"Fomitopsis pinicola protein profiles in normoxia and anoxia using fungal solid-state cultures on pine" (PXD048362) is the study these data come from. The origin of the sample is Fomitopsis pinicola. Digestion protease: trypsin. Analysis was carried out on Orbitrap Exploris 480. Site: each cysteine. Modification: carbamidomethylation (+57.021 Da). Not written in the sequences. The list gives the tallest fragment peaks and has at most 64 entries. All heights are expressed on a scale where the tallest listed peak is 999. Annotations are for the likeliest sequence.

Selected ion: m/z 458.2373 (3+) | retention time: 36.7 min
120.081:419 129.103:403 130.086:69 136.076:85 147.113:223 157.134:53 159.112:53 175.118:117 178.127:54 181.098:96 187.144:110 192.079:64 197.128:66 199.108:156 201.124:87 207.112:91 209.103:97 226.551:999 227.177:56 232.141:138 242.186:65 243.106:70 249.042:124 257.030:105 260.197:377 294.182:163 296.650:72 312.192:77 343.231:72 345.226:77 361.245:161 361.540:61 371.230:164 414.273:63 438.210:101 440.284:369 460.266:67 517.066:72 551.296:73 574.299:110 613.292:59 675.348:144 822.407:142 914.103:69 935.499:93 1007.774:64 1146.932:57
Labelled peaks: 175.118 y1 +R | 232.141 y2 +G | 345.226 y3 +L | 574.299 y5 +DN | 675.348 y6 +T | 822.407 y7 +F | 935.499 y8 +L | 438.210 b4 | 551.296 b5 +L | 120.081 immonium F
Call: TQAHLFTDNLGR
Posterior probability: 0.99
Lower-ranked matches: -
Modified residues: none; Molecular formula: C59H93N19O19; Monoisotopic mass: 1371.6895 Da; Precursor mass error: +0.4 ppm; Explained intensity: 22%; Bond coverage: 7 of 11; Protein: Beta-hexosaminidase (FOMPIDRAFT_1049856, S8E6K6); Protein positions: 65-76; Observed mass: 1371.690 Da; Order not fixed by the main ion series: T1-H4, D8-N9